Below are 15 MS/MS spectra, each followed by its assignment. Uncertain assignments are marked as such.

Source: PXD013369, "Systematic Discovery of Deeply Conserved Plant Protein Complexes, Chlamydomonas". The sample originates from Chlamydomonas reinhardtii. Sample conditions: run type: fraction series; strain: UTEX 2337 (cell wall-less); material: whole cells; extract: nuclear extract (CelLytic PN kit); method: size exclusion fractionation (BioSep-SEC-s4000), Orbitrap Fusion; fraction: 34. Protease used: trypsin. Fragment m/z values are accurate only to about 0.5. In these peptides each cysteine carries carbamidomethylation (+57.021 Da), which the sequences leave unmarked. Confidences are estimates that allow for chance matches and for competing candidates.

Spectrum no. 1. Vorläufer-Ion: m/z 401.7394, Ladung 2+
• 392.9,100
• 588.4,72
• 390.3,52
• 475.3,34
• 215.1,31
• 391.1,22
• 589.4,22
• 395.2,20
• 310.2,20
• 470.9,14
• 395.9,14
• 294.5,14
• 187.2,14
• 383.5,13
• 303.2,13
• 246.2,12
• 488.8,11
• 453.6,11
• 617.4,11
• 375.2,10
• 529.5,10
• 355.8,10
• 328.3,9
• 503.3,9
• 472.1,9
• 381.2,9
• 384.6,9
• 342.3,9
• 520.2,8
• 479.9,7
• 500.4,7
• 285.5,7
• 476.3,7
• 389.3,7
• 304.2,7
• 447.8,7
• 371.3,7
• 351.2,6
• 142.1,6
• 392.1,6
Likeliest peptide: LTIATGAR
Match confidence: toss-up
Competing matches: none in contention
Assignments:
• 392.9,100 prec-H2O^2
• 588.4,72 y(6)
• 390.3,52 ?
• 475.3,34 y(5)
• 215.1,31 b(2)
• 391.1,22 ?
• 589.4,22 y(6) isotope
• 395.2,20 ?
• 310.2,20 b(3)-H2O
• 470.9,14 ?
• 395.9,14 ?
• 294.5,14 ?
• 187.2,14 a(2)
• 383.5,13 ?
• 303.2,13 y(3)
• 246.2,12 y(2)
• 488.8,11 ?
• 453.6,11 ?
• 617.4,11 ?
• 375.2,10 ?
• 529.5,10 ?
• 355.8,10 ?
• 328.3,9 b(3)
• 503.3,9 ?
• 472.1,9 ?
• 381.2,9 ?
• 384.6,9 ?
• 342.3,9 ?
• 520.2,8 ?
• 479.9,7 ?
• 500.4,7 b(5)
• 285.5,7 ?
• 476.3,7 y(5) isotope
• 389.3,7 ?
• 304.2,7 ?
• 447.8,7 ?
• 371.3,7 a(4)
• 351.2,6 ?
• 142.1,6 ?
• 392.1,6 ?

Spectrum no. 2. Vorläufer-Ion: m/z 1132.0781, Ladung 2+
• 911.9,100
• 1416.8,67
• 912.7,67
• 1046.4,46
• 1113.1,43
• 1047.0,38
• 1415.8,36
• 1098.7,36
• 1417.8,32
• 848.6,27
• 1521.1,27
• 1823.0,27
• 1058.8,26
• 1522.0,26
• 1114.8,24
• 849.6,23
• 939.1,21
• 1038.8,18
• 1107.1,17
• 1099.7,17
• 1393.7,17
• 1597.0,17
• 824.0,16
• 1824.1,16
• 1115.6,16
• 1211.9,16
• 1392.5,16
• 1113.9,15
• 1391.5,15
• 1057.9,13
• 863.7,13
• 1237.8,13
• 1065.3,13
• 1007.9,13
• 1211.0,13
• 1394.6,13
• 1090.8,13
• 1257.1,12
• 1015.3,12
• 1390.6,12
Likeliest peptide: unidentified

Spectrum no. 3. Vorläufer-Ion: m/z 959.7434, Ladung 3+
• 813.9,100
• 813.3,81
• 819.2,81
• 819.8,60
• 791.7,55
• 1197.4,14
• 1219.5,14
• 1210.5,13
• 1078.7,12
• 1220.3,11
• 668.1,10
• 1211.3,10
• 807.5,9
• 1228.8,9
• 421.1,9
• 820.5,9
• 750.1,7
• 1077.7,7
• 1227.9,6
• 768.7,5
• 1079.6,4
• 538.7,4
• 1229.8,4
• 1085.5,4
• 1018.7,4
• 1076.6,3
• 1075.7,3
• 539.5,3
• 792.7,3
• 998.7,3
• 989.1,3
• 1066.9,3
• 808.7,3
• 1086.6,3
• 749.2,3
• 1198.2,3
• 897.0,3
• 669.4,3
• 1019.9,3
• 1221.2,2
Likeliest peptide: unassigned

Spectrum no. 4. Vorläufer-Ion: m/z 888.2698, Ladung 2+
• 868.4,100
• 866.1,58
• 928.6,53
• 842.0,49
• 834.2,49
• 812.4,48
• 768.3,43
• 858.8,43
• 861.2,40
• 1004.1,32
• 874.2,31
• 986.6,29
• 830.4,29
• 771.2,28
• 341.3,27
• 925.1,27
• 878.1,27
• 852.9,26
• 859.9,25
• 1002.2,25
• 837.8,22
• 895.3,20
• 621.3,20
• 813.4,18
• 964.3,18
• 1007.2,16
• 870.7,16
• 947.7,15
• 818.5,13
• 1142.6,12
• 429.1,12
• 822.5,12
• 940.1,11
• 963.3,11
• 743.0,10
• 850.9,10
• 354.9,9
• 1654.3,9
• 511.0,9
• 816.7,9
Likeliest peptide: no reliable match

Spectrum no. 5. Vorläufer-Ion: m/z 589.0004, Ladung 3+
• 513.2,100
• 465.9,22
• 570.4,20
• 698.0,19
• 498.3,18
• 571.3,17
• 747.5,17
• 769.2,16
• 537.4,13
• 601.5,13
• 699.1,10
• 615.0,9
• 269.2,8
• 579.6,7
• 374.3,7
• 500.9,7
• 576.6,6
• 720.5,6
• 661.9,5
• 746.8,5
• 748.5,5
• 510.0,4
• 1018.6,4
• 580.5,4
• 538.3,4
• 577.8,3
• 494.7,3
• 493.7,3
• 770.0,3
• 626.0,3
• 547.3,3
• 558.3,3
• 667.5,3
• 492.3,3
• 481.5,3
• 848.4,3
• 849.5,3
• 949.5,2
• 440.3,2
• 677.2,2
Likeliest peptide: DLPPPAKGELPLPPAPR
Match confidence: very likely
Competing matches: none in contention
Molecular formula: C82H133N21O22
Cleavages seen: 6 of 16
Source protein: Cryptochrome DASH (CHLRE_02g078939v5, A0A2K3E0E6)
Assignments:
• 513.2,100 y(15)^3
• 465.9,22 ?
• 570.4,20 ?
• 698.0,19 ?
• 498.3,18 ?
• 571.3,17 ?
• 747.5,17 y(7)
• 769.2,16 y(15)^2
• 537.4,13 y(5)
• 601.5,13 ?
• 699.1,10 ?
• 615.0,9 b(12)^2
• 269.2,8 y(5)^2
• 579.6,7 ?
• 374.3,7 y(7)^2
• 500.9,7 ?
• 576.6,6 ?
• 720.5,6 y(14)^2
• 661.9,5 ?
• 746.8,5 ?
• 748.5,5 y(7) isotope
• 510.0,4 b(10)^2
• 1018.6,4 b(10)
• 580.5,4 ?
• 538.3,4 y(5) isotope
• 577.8,3 ?
• 494.7,3 ?
• 493.7,3 ?
• 770.0,3 ?
• 626.0,3 ?
• 547.3,3 ?
• 558.3,3 b(11)^2
• 667.5,3 ?
• 492.3,3 a(5)
• 481.5,3 ?
• 848.4,3 ?
• 849.5,3 ?
• 949.5,2 ?
• 440.3,2 y(4)
• 677.2,2 ?

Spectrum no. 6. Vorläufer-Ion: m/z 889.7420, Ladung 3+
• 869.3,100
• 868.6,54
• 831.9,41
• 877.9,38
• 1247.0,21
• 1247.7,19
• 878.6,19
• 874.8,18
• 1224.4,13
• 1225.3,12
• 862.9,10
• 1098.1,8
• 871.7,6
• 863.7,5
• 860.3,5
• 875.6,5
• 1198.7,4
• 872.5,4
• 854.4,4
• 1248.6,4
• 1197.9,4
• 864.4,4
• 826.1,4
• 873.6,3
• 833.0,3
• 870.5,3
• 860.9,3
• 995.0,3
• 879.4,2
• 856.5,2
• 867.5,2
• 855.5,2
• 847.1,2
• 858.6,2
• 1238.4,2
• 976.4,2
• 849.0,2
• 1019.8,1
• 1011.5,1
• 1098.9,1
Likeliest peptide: unknown

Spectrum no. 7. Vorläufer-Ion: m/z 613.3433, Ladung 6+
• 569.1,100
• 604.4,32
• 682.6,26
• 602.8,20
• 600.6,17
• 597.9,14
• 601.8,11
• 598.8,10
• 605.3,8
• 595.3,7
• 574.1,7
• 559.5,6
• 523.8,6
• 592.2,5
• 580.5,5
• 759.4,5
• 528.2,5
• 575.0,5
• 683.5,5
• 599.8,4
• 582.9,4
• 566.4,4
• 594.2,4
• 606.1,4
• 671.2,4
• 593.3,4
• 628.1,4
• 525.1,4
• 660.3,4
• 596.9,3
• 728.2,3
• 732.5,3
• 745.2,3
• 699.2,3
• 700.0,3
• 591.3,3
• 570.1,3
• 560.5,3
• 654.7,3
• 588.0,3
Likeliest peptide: unidentified

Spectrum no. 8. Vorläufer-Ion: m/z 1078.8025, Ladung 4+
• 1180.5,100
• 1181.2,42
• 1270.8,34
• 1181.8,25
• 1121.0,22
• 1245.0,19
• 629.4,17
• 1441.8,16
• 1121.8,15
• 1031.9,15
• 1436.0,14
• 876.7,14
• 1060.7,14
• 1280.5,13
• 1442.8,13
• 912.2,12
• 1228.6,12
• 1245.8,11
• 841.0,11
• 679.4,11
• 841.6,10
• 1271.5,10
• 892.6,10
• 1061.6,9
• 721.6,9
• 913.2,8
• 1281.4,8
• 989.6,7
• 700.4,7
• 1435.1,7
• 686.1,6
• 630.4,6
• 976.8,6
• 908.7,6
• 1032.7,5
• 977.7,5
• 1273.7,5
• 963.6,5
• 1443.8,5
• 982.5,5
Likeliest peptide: no confident match

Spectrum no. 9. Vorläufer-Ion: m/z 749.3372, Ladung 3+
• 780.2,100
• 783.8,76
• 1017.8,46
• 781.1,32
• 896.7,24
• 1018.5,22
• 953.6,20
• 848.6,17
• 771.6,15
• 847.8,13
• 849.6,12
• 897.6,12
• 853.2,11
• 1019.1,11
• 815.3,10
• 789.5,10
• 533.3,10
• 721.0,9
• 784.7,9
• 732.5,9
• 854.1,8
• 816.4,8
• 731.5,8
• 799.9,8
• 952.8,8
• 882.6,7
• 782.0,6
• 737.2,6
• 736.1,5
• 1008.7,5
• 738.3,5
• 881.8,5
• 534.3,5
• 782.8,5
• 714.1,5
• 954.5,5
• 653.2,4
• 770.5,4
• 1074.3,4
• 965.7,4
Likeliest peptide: VLELSYAEEGFDSHFSACGK
Match confidence: very likely
Competing matches: none in contention
Molecular formula: C99H144N24O34S
Cleavages seen: 8 of 19
Source protein: Pseudouridine synthase I TruA alpha/beta domain-containing protein (CHLRE_09g405150v5, A0A2K3DF61)
Assignments:
• 780.2,100 ?
• 783.8,76 ?
• 1017.8,46 y(18)^2
• 781.1,32 ?
• 896.7,24 y(16)^2
• 1018.5,22 ?
• 953.6,20 ?
• 848.6,17 ?
• 771.6,15 y(14)^2
• 847.8,13 ?
• 849.6,12 ?
• 897.6,12 ?
• 853.2,11 y(15)^2
• 1019.1,11 ?
• 815.3,10 ?
• 789.5,10 b(14)^2
• 533.3,10 ?
• 721.0,9 b(13)^2
• 784.7,9 ?
• 732.5,9 ?
• 854.1,8 ?
• 816.4,8 ?
• 731.5,8 ?
• 799.9,8 ?
• 952.8,8 ?
• 882.6,7 ?
• 782.0,6 ?
• 737.2,6 ?
• 736.1,5 y(13)^2
• 1008.7,5 ?
• 738.3,5 ?
• 881.8,5 ?
• 534.3,5 ?
• 782.8,5 ?
• 714.1,5 ?
• 954.5,5 ?
• 653.2,4 ?
• 770.5,4 ?
• 1074.3,4 y(19)^2
• 965.7,4 ?

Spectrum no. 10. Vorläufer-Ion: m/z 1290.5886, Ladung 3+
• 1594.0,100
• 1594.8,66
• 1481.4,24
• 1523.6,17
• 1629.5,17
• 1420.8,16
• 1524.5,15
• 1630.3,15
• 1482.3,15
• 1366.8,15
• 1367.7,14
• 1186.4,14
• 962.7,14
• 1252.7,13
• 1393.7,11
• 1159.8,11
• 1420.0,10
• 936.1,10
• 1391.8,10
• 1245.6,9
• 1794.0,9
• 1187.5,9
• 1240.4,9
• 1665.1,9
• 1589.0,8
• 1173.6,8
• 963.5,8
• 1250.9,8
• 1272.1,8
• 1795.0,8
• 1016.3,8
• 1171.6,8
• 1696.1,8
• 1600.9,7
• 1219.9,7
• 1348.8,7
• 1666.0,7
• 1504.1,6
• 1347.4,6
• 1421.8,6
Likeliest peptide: AAAAEQAAPQPDDFDFAEANDDVAAEEPAAASAAAAGKPK
Match confidence: toss-up
Competing matches: none in contention
Assignments:
• 1594.0,100 y(32)^2
• 1594.8,66 ?
• 1481.4,24 y(30)^2
• 1523.6,17 ?
• 1629.5,17 y(33)^2
• 1420.8,16 ?
• 1524.5,15 ?
• 1630.3,15 ?
• 1482.3,15 ?
• 1366.8,15 ?
• 1367.7,14 ?
• 1186.4,14 y(25)^2
• 962.7,14 ?
• 1252.7,13 ?
• 1393.7,11 ?
• 1159.8,11 ?
• 1420.0,10 b(28)-H2O^2
• 936.1,10 ?
• 1391.8,10 ?
• 1245.6,9 ?
• 1794.0,9 ?
• 1187.5,9 ?
• 1240.4,9 ?
• 1665.1,9 y(34)^2
• 1589.0,8 ?
• 1173.6,8 ?
• 963.5,8 ?
• 1250.9,8 ?
• 1272.1,8 ?
• 1795.0,8 ?
• 1016.3,8 b(20)^2
• 1171.6,8 b(23)-H2O^2
• 1696.1,8 ?
• 1600.9,7 ?
• 1219.9,7 y(37)^3
• 1348.8,7 ?
• 1666.0,7 ?
• 1504.1,6 ?
• 1347.4,6 ?
• 1421.8,6 ?

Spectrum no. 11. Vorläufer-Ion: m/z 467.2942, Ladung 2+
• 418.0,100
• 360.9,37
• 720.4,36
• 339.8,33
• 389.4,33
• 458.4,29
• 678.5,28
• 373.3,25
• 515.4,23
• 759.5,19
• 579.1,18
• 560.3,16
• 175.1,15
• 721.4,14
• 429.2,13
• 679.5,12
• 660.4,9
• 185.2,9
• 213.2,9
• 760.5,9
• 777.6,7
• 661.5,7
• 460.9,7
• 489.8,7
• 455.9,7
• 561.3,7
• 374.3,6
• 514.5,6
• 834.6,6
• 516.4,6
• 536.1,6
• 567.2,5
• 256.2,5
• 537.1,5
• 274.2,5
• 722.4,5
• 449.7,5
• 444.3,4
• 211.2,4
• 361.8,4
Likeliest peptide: RVHPRLR
Match confidence: toss-up
Competing matches: none in contention
Assignments:
• 418.0,100 ?
• 360.9,37 ?
• 720.4,36 ?
• 339.8,33 y(5)^2
• 389.4,33 y(6)^2
• 458.4,29 prec-H2O^2
• 678.5,28 y(5)
• 373.3,25 ?
• 515.4,23 ?
• 759.5,19 b(6)
• 579.1,18 ?
• 560.3,16 ?
• 175.1,15 y(1)
• 721.4,14 ?
• 429.2,13 ?
• 679.5,12 y(5) isotope
• 660.4,9 y(5)-H2O
• 185.2,9 ?
• 213.2,9 ?
• 760.5,9 ?
• 777.6,7 y(6)
• 661.5,7 ?
• 460.9,7 ?
• 489.8,7 ?
• 455.9,7 ?
• 561.3,7 ?
• 374.3,6 ?
• 514.5,6 ?
• 834.6,6 ?
• 516.4,6 ?
• 536.1,6 ?
• 567.2,5 ?
• 256.2,5 b(2)
• 537.1,5 ?
• 274.2,5 ?
• 722.4,5 ?
• 449.7,5 ?
• 444.3,4 y(3)
• 211.2,4 ?
• 361.8,4 ?

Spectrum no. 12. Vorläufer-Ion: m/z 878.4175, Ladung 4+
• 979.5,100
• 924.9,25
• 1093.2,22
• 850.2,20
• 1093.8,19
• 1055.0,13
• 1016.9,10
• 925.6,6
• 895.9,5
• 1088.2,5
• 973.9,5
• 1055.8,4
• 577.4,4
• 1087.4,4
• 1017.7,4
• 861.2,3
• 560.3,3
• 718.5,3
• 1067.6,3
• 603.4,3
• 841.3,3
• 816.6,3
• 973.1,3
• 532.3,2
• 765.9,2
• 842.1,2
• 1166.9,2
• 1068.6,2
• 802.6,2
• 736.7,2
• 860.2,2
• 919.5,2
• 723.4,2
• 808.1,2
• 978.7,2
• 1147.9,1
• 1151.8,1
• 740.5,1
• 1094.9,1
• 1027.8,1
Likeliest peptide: AYDNLYSYQVSVWKVDKNGNVWYDVNNTR
Match confidence: near certain
Competing matches: none in contention
Molecular formula: C159H228N42O49
Cleavages seen: 8 of 28
Source protein: Uncharacterized protein (CHLRE_09g406600v5, A8J7S1)
Assignments:
• 979.5,100 ?
• 924.9,25 y(23)^3
• 1093.2,22 y(27)^3
• 850.2,20 ?
• 1093.8,19 ?
• 1055.0,13 y(17)^2 or y(26)^3
• 1016.9,10 y(25)^3
• 925.6,6 ?
• 895.9,5 ?
• 1088.2,5 ?
• 973.9,5 ?
• 1055.8,4 ?
• 577.4,4 b(5)
• 1087.4,4 ?
• 1017.7,4 ?
• 861.2,3 ?
• 560.3,3 ?
• 718.5,3 y(6)
• 1067.6,3 y(8)
• 603.4,3 y(5)
• 841.3,3 y(21)^3
• 816.6,3 ?
• 973.1,3 ?
• 532.3,2 ?
• 765.9,2 ?
• 842.1,2 ?
• 1166.9,2 ?
• 1068.6,2 y(8) isotope
• 802.6,2 ?
• 736.7,2 ?
• 860.2,2 ?
• 919.5,2 ?
• 723.4,2 ?
• 808.1,2 ?
• 978.7,2 ?
• 1147.9,1 ?
• 1151.8,1 ?
• 740.5,1 ?
• 1094.9,1 ?
• 1027.8,1 ?

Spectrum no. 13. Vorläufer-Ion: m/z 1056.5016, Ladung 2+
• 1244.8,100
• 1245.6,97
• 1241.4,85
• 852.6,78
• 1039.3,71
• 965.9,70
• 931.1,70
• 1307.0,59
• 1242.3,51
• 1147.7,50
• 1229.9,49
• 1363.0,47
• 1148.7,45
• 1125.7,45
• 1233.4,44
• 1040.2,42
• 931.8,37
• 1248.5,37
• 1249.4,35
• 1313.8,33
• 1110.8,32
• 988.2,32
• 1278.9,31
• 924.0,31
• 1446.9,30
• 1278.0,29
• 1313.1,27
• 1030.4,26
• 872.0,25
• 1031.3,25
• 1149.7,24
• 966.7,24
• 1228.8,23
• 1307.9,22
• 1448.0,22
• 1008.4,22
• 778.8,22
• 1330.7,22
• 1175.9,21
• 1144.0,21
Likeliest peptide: none found

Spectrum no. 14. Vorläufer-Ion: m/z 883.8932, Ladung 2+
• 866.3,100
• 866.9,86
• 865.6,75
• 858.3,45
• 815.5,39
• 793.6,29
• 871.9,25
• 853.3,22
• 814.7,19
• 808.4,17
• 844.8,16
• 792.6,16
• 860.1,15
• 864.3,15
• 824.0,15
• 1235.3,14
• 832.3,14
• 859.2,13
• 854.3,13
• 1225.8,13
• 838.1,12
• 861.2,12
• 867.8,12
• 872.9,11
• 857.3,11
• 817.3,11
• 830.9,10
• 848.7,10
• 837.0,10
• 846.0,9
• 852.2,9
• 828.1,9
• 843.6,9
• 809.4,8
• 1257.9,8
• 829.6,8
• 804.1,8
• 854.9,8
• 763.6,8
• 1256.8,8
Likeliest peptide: unassigned

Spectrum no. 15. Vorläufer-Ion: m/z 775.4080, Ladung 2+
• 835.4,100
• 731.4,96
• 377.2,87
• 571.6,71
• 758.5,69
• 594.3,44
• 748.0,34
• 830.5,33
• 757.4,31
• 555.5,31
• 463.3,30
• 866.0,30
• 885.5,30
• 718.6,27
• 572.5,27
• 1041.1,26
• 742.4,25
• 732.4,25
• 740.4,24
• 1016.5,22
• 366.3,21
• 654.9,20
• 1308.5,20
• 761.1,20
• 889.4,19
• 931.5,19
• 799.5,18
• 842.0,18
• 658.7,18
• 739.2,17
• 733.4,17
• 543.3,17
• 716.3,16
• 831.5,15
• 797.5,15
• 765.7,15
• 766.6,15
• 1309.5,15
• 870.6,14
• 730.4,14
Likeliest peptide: unidentified